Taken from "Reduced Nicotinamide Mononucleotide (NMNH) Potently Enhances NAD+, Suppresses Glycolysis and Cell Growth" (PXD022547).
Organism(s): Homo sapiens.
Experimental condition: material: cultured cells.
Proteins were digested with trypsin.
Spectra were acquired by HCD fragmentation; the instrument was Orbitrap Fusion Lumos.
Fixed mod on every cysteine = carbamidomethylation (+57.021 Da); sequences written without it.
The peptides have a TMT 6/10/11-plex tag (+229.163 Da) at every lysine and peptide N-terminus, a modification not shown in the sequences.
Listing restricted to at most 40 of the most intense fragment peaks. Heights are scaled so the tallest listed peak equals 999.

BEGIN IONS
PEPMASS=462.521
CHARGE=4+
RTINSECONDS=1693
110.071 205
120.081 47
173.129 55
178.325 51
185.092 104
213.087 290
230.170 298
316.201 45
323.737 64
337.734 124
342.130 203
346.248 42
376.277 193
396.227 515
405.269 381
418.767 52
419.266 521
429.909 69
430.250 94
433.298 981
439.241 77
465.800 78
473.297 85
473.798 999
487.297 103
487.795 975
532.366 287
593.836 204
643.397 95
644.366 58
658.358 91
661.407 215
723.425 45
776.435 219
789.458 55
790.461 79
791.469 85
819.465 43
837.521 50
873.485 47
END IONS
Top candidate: SKYHPDEVGK
ID confidence: secure, 99%
Theoretical neutral mass: 1846.0557 Da | Intensity explained: 69% | Bond coverage: 8 of 9 | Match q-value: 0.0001 | Precursor neutral mass: 1846.055 Da | Order not fixed by the main ion series: S1-K2
Fragment assignments: 110.071 is H immonium; 185.092 is int. PD-CO; 213.087 is int. PD; 230.170 is intact tag; 337.734 is b2++; 342.130 is int. PDE; 376.277 is y1; 396.227 is b6+++; 419.266 is b3++; 433.298 is y2; 439.241 is b7+++; 487.795 is b4++; 532.366 is y3; 593.836 is b6++; 643.397 is y4-H2O; 658.358 is b7++; 661.407 is y4; 776.435 is y5; 837.521 is b3; 873.485 is y6